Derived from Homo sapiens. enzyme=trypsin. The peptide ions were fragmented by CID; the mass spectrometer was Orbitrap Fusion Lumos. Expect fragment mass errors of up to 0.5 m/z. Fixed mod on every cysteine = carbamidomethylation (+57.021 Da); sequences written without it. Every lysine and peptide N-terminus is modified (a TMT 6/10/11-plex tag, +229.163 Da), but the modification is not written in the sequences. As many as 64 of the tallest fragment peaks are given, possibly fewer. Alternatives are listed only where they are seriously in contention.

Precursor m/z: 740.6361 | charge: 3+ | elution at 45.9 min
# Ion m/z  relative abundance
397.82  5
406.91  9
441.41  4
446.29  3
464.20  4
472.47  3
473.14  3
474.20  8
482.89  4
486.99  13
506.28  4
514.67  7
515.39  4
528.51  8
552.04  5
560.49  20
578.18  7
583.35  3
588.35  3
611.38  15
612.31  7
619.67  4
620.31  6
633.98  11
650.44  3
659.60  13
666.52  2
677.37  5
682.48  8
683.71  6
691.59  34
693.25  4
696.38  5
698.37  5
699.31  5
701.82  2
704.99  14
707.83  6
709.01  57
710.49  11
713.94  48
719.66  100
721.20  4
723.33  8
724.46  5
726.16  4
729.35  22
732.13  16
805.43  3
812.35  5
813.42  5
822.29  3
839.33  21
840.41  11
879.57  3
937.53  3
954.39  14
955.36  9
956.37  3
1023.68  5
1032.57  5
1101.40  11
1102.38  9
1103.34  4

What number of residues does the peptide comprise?
A total of 15 residues.

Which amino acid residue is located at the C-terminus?
Arginine (R).

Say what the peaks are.
464.20 (y3 +CER), 578.18 (y4 +N), 839.33 (y6 +TC), 954.39 (y7 +D), 1101.40 (y8 +F), 704.99 (y10^2+ +CM(ox)), 805.43 (y12^2+ +SN), 611.38 (b3 +PFH), 698.37 (b4 +S), 812.35 (b5 +N), 406.91 (b5^2+), 486.99 (b6^2+ +C), 560.49 (b7^2+ +M(ox)), 633.98 (b8^2+ +F), 691.59 (b9^2+ +D), 583.35 (a3), 612.31 (b3 isotope), 840.41 (y6 isotope), 955.36 (y7 isotope), 1102.38 (y8 isotope)

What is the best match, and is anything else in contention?
PFHSNCM(ox)FDTCNCER [firm, 99%]

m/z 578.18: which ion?
m/z 578.18 is labelled y4, which refers to the last 4 residues (NCER), charge 1+.

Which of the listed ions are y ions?
y3, y4, y6, y7, y8, y10 and y12.

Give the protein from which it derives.
Mucin-5B (MUC5B, Q9HC84), residues 643 to 657.

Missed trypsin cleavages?
There are none.